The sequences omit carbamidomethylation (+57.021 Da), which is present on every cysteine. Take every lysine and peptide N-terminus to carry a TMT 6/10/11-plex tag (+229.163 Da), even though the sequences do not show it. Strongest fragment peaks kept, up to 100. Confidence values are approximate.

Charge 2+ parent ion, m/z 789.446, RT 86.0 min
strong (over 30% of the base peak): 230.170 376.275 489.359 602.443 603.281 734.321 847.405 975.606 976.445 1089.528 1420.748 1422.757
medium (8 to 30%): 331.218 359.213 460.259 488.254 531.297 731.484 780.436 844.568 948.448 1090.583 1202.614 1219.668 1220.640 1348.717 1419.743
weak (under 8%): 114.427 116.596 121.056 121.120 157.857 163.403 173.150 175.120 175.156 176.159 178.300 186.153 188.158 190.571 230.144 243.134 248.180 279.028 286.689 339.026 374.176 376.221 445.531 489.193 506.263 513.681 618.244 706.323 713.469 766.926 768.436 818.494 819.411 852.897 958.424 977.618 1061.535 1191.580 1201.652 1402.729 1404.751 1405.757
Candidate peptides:
1) EEDMLELLK - 0.99
Mods: only the fixed ones | Intensity explained: 74% | Backbone bonds with an ion: 8 of 8 | Residues whose order the peaks leave open: none
Marked peaks: tag ion (230.17), internal-LE (243.13), a1 (331.22), b1 (359.21), internal-MLE (374.18), y1 (376.28), a2 (460.26), b2 (488.25), y2 (489.36), y3 (602.44), b3 (603.28), a4 (706.32), y4-H2O (713.47), y4 (731.48), b4 (734.32), precursor-H2O(2+) (780.44), a5 (819.41), y5 (844.57), b5 (847.41), a6 (948.45), y6 (975.61), b6 (976.45), a7 (1061.54), b7 (1089.53), b8 (1202.61), y8 (1219.67)

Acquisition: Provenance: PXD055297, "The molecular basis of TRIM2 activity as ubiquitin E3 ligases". The study covers Homo sapiens and Mus musculus. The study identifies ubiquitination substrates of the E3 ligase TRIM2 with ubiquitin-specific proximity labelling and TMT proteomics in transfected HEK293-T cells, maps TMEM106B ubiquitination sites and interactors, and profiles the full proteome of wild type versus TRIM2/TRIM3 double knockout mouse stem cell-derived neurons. The sample: method: TMT isobaric labelling, high pH reversed-phase fractionation, nanoLC-MS/MS DDA; fraction: fraction 10. The proteins underwent trypsin digestion. How were the ions fragmented? By HCD.